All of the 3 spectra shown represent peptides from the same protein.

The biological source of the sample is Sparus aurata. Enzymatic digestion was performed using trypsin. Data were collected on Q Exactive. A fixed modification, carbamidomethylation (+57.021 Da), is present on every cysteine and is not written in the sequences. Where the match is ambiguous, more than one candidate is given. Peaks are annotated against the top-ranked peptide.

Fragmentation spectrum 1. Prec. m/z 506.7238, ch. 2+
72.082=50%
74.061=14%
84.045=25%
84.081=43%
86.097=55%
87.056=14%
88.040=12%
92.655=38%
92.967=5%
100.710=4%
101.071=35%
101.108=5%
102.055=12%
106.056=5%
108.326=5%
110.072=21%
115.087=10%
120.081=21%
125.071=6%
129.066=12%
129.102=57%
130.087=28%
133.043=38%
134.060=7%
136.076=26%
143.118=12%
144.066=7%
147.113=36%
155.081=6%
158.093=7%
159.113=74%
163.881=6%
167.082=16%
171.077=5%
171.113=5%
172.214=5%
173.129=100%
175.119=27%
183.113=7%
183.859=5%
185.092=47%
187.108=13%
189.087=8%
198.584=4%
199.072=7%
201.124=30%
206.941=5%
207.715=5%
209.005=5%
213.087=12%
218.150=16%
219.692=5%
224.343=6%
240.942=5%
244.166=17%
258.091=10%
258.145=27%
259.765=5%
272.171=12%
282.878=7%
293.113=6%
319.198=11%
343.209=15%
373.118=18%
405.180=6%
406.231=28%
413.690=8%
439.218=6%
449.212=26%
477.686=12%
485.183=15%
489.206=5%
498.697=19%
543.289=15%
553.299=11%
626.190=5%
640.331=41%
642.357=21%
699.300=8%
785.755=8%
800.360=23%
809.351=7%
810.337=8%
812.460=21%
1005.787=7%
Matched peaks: 147.113 y1; 218.150 y2; 319.198 y3; 406.231 y4; 553.299 y5; 640.331 y6; 800.360 y7; 449.212 y8^2+; 213.087 b2; 373.118 b3; 129.102 y1-18; 130.087 y1-17; 201.124 y2-17; 88.040 a1; 185.092 a2; 74.061 imm. T; 84.081 imm. K-17; 101.108 imm. K; 120.081 imm. F; 133.043 imm. C(cam)
Suggested sequence: DPCSFSTAK
P(correct): 99%

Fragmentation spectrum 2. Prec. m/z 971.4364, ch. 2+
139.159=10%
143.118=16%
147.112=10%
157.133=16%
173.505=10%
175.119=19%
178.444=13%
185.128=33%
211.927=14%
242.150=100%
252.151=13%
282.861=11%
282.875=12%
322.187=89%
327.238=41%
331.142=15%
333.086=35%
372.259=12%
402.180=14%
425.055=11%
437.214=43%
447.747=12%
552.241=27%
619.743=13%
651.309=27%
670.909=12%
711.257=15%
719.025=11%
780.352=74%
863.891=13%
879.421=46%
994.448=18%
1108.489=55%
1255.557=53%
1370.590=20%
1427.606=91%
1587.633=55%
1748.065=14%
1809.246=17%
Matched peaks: 175.119 y1; 322.187 y2; 437.214 y3; 552.241 y4; 651.309 y5; 780.352 y6; 879.421 y7; 994.448 y8; 1108.489 y9; 1255.557 y10; 1370.590 y11; 1427.606 y12; 1587.633 y13; 185.128 b2; 242.150 b3; 157.133 a2; 331.142 internal GLC; 333.086 internal CGD; 402.180 internal AGLC
Suggested sequence: LAGLCGDFNDVEVDDFR
P(correct): 99%

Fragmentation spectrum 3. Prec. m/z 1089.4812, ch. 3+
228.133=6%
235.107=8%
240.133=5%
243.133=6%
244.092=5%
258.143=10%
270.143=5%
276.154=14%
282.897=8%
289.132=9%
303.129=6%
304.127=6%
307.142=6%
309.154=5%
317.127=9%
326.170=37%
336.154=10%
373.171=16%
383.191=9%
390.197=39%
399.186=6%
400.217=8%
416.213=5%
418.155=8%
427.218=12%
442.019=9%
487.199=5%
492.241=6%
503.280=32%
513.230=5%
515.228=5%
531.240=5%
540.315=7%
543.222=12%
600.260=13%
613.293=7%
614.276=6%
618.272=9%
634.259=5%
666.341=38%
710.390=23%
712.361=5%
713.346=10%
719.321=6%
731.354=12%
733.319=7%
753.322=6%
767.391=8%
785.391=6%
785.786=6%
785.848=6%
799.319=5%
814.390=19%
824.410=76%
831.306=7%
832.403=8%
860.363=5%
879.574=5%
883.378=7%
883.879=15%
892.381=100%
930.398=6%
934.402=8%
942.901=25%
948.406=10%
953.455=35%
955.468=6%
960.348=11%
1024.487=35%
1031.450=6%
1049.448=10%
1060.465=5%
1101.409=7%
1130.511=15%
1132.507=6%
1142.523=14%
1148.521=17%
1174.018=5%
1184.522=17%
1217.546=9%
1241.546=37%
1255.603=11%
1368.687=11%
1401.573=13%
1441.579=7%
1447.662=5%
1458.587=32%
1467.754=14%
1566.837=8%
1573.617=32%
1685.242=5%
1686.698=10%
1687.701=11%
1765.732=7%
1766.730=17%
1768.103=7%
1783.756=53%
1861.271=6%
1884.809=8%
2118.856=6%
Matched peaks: 276.154 y2; 390.197 y3; 503.280 y4; 666.341 y5; 767.391 y6; 824.410 y7; 953.455 y8; 1024.487 y9; 1184.522 y10; 1241.546 y11; 1401.573 y12; 1458.587 y13; 1573.617 y14; 1686.698 y15; 1783.756 y16; 892.381 y16^2+; 1884.809 y17; 942.901 y17^2+; 1060.465 y29^3+; 416.213 b4; 618.272 b6; 731.354 b7; 832.403 b8; 1049.448 b10; 1148.521 b11; 258.143 y2-18; 373.171 y3-17; 1441.579 y13-17; 1765.732 y16-18; 1766.730 y16-17; 883.378 y16-18^2+; 883.879 y16-17^2+; 934.402 y17-17^2+; 270.143 b3-18; 399.186 b4-17; 600.260 b6-18; 713.346 b7-18; 814.390 b8-18; 1031.450 b10-18; 1130.511 b11-18; 1217.546 b12-18; 228.133 internal LN; 235.107 internal SF; 244.092 internal NE; 303.129 internal SQS; 317.127 internal CGV; 326.170 internal PLD; 336.154 internal SFT; 383.191 internal PLDG; 418.155 internal SQSD; 427.218 internal TPLD; 492.241 internal TYLN; 543.222 internal PLDGC; 1687.701 y15 iso1
Suggested sequence: SLSQSDLTCGVSFTPLDGCGCAEGTYLNEK
P(correct): 98%

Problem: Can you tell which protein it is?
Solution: VWFD domain-containing protein (A0A671WTC0).

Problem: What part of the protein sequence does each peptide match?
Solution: LAGLCGDFNDVEVDDFR (489-505), DPCSFSTAK (537-545), SLSQSDLTCGVSFTPLDGCGCAEGTYLNEK (645-674).

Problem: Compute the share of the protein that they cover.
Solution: Coverage: 56 of 1322 residues, 4%.